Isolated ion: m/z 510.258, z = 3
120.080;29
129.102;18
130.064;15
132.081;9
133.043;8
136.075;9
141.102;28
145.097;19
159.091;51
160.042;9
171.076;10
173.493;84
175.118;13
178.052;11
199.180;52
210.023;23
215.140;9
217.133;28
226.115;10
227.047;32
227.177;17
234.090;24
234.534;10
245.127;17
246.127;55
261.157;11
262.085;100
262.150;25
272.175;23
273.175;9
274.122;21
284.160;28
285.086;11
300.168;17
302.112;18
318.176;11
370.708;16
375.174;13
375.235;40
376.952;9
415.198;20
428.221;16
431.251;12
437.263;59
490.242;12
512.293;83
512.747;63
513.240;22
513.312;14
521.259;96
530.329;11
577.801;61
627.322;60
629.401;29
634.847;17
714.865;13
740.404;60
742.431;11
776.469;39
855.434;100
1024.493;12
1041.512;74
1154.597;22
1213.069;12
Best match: TC(cam)ILWDLDHLSR
Confidence: 0.99
Competing matches: none
Modifications: carbamidomethylation on C2; Monoisotopic mass: 1527.7504 Da; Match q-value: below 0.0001; Protein: WD repeat- and FYVE domain-containing protein 4 (Wdfy4, E9Q2M9); Residues: 3004-3015; Taxon: Mus musculus; Order not fixed by the main ion series: T1-C2
Ions assigned:
120.080;29 "?"
129.102;18 "?"
130.064;15 "?"
132.081;9 "?"
133.043;8 "imm C(cam)"
136.075;9 "?"
141.102;28 "?"
145.097;19 "?"
159.091;51 "imm W"
160.042;9 "?"
171.076;10 "?"
173.493;84 "?"
175.118;13 "y1"
178.052;11 "?"
199.180;52 "internal-IL-CO"
210.023;23 "?"
215.140;9 "?"
217.133;28 "?"
226.115;10 "?"
227.047;32 "?"
227.177;17 "internal-IL"
234.090;24 "a2"
234.534;10 "?"
245.127;17 "y2-NH3"
246.127;55 "internal-C(cam)I-CO"
261.157;11 "?"
262.085;100 "b2"
262.150;25 "y2"
272.175;23 "internal-LW-CO"
273.175;9 "?"
274.122;21 "internal-C(cam)I"
284.160;28 "?"
285.086;11 "?"
300.168;17 "internal-LW"
302.112;18 "internal-WD"
318.176;11 "?"
370.708;16 "y6++"
375.174;13 "b3"
375.235;40 "y3"
376.952;9 "?"
415.198;20 "internal-LWD"
428.221;16 "y7++"
431.251;12 "?"
437.263;59 "?"
490.242;12 "?"
512.293;83 "y4"
512.747;63 "y8-NH3++"
513.240;22 "?"
513.312;14 "?"
521.259;96 "y8++"
530.329;11 "?"
577.801;61 "y9++"
627.322;60 "y5"
629.401;29 "?"
634.847;17 "?"
714.865;13 "?"
740.404;60 "y6"
742.431;11 "?"
776.469;39 "?"
855.434;100 "y7"
1024.493;12 "y8-NH3"
1041.512;74 "y8"
1154.597;22 "y9"
1213.069;12 "?"

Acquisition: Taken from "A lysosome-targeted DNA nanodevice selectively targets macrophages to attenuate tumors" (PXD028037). Sample from Mus musculus. The proteins were cleaved with trypsin. Run on Orbitrap Fusion Lumos, fragmented with HCD.